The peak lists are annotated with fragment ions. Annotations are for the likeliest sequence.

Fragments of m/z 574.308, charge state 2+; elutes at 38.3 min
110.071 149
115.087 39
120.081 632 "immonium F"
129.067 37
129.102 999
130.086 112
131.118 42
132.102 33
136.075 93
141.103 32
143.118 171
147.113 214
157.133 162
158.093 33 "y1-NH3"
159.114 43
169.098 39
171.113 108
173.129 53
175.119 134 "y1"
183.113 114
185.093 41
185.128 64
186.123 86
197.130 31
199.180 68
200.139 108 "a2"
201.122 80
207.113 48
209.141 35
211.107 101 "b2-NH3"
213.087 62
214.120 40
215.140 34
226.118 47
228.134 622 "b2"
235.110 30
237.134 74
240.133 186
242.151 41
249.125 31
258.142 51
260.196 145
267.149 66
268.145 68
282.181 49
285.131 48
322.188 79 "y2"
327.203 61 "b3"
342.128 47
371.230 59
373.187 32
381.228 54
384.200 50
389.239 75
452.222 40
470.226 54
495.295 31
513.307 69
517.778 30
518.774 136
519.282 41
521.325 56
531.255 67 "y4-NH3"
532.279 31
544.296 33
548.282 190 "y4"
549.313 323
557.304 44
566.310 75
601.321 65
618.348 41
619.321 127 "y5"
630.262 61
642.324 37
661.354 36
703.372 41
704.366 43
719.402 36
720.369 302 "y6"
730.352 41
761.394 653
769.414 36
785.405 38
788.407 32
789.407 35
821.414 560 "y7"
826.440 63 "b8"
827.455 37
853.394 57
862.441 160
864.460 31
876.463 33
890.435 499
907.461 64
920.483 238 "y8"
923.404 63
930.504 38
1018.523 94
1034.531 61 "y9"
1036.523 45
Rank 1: LNVTTAPEFR, 0.99
PTMs: none
Elemental formula: C51H82N14O16
Backbone bonds with an ion: 8 of 9
Cleavage: one end was not made by the enzyme
Order taken from the database: P7-E8

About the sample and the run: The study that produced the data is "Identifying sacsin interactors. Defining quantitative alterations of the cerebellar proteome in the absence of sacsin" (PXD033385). The study covers Homo sapiens and Mus musculus. Recorded for this sample: strain: C57BL/6; material: cerebellum; genotype: Sacs knockout; extract: whole tissue lysate (8 M urea); method: Orbitrap Exploris 480. Peptides were produced with trypsin as the protease. Fragmentation mode: HCD.